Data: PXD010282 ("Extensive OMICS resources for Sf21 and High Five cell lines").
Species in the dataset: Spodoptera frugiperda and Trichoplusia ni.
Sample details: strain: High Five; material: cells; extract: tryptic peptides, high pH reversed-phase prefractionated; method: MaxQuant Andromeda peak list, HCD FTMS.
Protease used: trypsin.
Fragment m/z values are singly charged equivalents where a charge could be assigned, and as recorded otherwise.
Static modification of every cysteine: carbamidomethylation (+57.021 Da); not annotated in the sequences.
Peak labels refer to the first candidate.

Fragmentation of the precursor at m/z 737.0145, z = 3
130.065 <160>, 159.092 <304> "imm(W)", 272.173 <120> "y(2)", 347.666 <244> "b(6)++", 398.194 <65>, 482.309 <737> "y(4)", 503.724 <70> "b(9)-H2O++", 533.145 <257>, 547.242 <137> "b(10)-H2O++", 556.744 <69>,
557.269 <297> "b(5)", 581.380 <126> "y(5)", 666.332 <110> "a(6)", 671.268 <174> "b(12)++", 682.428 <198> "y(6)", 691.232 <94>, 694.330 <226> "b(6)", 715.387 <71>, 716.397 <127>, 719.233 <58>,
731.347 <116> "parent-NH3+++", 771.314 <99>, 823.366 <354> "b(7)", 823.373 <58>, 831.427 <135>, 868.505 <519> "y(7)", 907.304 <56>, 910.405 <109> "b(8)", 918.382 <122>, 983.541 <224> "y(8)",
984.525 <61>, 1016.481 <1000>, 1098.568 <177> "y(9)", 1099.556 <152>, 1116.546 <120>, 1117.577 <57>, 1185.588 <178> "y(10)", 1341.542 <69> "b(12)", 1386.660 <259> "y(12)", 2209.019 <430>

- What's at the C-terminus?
  The residue is arginine (R).

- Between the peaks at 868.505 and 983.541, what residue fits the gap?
  gap=115.036; residue=aspartate (D); residue mass=115.027

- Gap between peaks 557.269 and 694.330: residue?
  The gap is 137.061, which matches histidine (H), residue mass 137.059.

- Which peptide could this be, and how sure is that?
  RDEVGHESNSN(deam)DWTVPLPR (0.95)

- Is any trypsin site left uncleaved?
  1, C-terminal to R1.

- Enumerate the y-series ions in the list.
  y2, y4, y5, y6, y7, y8, y9, y10 and y12.

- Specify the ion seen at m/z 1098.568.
  The ion y(9) gives the peak at m/z 1098.568; it corresponds to the last 9 residues (NDWTVPLPR), charge 1+.